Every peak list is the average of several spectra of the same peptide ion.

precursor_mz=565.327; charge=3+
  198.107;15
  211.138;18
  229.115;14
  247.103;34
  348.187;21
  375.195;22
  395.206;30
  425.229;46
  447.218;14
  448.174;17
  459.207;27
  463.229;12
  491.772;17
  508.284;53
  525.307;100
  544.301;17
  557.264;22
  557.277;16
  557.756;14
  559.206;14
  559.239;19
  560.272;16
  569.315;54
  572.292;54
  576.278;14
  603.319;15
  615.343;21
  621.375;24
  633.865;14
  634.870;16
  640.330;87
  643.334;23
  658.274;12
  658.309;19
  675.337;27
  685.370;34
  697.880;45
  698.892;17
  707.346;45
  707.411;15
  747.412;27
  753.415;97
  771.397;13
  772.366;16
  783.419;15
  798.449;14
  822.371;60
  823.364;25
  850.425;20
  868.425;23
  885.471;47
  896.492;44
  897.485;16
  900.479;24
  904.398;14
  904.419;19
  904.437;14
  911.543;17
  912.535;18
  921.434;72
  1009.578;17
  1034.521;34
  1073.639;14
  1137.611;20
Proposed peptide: SLVEKPELLLLHM(+15.99)R (0.99)
Molecular formula: C76H132N20O21S | Backbone bonds with an ion: 8 of 13
Peak assignments: 459.21 -> y3+, 572.29 -> y4+, 685.37 -> y5+, 798.45 -> y6+, 911.54 -> y7+, 1137.61 -> y9+, 569.32 -> y9++, 697.88 -> y11++, 747.41 -> y12++, 783.42 -> b7+, 896.49 -> b8+, 1009.58 -> b9+, 395.21 -> y3-CH4SO+, 508.28 -> y4-CH4SO+, 621.38 -> y5-CH4SO+, 1073.64 -> y9-CH4SO+, 897.49 -> b8+ M+1, 912.54 -> y7+ M+1

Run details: This sample is of Zea mays origin. These are CID spectra.